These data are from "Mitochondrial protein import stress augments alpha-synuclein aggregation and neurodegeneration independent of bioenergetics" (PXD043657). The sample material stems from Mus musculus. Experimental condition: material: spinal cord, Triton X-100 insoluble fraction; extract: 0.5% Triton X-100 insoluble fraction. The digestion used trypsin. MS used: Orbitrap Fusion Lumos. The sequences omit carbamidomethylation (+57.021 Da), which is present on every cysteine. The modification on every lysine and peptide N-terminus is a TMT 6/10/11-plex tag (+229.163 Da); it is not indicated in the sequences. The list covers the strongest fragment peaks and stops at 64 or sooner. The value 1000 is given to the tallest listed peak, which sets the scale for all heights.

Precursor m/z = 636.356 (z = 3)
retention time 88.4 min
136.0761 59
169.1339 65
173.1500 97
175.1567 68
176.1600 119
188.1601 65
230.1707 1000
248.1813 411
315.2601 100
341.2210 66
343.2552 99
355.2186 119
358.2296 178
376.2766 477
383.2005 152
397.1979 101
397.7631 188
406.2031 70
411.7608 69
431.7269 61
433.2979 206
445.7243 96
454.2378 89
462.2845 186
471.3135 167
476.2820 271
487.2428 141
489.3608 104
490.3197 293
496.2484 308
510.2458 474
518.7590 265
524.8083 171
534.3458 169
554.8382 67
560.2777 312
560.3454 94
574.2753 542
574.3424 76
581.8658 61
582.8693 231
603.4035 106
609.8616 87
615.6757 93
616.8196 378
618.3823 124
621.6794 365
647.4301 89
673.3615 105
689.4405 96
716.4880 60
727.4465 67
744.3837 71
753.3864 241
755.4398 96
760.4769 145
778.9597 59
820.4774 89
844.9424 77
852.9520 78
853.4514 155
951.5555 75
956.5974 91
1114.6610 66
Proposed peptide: no peptide assigned